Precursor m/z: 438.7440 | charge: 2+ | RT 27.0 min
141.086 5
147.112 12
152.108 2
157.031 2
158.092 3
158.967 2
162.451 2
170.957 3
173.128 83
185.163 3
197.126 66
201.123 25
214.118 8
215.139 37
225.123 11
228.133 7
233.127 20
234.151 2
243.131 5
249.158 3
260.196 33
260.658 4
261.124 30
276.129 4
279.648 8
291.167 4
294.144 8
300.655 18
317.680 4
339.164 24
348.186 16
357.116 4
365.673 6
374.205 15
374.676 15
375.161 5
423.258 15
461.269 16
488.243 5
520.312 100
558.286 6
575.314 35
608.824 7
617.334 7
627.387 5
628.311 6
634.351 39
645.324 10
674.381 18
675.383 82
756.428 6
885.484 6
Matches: {"ELNPYLK": 0.98}
Modified residues: none
Chemical formula: C41H65N9O12
Theoretical neutral mass: 875.4753 Da
Precursor error: -2.1 ppm
Backbone bonds with an ion: 5 of 6
Observed mass: 875.473 Da
Peak identities:
| m/z | ion |
|---|---|
| 147.112 | y1 |
| 260.196 | y2 |
| 423.258 | y3 |
| 520.312 | y4 |
| 260.658 | y4²⁺ |
| 634.351 | y5 |
| 317.680 | y5²⁺ |
| 243.131 | b2 |
| 617.334 | y5-NH3 |
| 225.123 | b2-H2O |
| 339.164 | b3-H2O |
| 215.139 | a2 |
| 374.205 | internal PYL |

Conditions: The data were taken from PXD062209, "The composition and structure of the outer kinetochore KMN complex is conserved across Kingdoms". Derived from Arabidopsis thaliana. The sample: material: cell suspension culture; extract: GSrhino affinity purification, on-bead digest. Protein digestion was performed with trypsin. MS/MS acquired on Q Exactive.